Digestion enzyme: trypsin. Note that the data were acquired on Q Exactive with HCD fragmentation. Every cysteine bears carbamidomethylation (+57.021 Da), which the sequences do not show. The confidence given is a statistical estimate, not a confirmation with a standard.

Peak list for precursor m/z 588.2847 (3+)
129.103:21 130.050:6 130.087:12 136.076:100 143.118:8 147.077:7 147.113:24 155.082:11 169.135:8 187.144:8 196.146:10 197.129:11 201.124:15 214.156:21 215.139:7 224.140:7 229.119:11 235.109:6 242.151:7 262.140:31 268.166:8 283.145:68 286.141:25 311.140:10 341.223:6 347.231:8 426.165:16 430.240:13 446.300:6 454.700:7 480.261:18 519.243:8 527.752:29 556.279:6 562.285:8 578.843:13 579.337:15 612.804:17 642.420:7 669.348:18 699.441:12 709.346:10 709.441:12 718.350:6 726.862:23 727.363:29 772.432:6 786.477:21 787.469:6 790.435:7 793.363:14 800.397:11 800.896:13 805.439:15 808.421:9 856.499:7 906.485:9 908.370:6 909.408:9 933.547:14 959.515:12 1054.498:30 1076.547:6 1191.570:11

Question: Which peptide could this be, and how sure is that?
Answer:
* YFDLGLPHRDATDDK | firm

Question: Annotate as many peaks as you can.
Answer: 129.103 is y1-H2O | 130.087 is y1-NH3 | 136.076 is Imm-Y | 147.113 is y1 | 201.124 is DL-CO internal | 229.119 is DL internal | 262.140 is y2 | 268.166 is GLP internal | 283.145 is a2 | 286.141 is DLG internal | 311.140 is b2 | 426.165 is b3 | 519.243 is y9-NH3^2+ | 527.752 is y9^2+ | 612.804 is y11^2+ | 669.348 is y12^2+ | 718.350 is y13-NH3^2+ | 726.862 is y13^2+ | 727.363 is y13^2+ isotope | 800.397 is y14^2+ | 800.896 is y14^2+ isotope | 1054.498 is y9

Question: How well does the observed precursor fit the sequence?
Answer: Calculated m/z 588.2847 implies an error of 0.0 ppm.

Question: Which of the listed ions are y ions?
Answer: y1, y2, y9, y11, y12, y13 and y14.

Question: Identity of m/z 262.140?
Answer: m/z: 262.140 | Ion: y2 | Description: the last 2 residues (DK), charge 1+

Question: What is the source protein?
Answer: Cytosolic isocitrate dehydrogenase [NADP] (CICDH, Q9SRZ6, Arabidopsis thaliana), residues 43 to 57 (other genes whose proteins hold it: 7).